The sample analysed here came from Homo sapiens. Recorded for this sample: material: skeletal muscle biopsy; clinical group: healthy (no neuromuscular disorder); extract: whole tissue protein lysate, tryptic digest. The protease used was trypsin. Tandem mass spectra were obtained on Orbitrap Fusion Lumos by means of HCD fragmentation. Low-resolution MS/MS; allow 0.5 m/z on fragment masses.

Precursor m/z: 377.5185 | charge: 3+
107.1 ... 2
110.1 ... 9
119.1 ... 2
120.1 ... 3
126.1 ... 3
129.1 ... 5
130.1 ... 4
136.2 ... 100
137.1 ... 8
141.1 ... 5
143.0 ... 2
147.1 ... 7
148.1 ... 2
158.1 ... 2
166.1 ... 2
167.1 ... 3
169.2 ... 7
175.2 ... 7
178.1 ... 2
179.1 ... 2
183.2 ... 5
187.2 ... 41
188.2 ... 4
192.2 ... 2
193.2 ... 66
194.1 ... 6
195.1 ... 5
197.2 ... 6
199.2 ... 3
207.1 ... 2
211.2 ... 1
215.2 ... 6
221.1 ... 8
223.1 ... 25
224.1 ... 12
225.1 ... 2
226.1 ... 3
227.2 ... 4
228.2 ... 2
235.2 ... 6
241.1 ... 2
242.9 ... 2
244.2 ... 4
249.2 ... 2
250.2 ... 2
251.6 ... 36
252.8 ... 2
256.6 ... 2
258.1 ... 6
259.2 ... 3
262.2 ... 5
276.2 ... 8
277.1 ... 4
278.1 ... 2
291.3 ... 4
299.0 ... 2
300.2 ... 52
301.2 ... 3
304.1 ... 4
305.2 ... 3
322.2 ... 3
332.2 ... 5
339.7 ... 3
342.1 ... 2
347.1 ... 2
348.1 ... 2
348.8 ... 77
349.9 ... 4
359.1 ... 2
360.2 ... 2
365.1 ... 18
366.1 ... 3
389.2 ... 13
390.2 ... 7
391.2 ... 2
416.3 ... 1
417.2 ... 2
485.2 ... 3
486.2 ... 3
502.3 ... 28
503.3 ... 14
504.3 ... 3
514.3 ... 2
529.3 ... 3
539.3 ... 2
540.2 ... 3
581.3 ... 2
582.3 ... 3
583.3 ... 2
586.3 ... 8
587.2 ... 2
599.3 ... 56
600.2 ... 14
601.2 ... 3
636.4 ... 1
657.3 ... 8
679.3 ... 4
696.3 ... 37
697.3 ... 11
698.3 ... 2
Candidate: GYTLPPHCSR (99%)
Modified residues: none
Theoretical neutral mass: 1129.5339 Da
Error: -0.2 ppm
Explained intensity: 60%
Bonds covered: 8 of 9
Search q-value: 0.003
Source protein: Creatine kinase M-type (CKM, P06732)
Residues: 139-148
Measured neutral mass: 1129.534 Da
Order not shown by the fragments: G1-Y2
Peak identities: H immonium at 110.1 | Y immonium at 136.2 | y1 at 175.2 | a2 at 193.2 | b2 at 221.1 | y2-H2O at 244.2 | y4++ at 251.6 | y2 at 262.2 | y5++ at 300.2 | b3 at 322.2 | y6++ at 348.8 | y3 at 365.1 | y3 isotope at 366.1 | b4-H2O at 417.2 | y4 at 502.3 | y5 at 599.3 | y5 isotope at 600.2 | y6 at 696.3 | y6 isotope at 697.3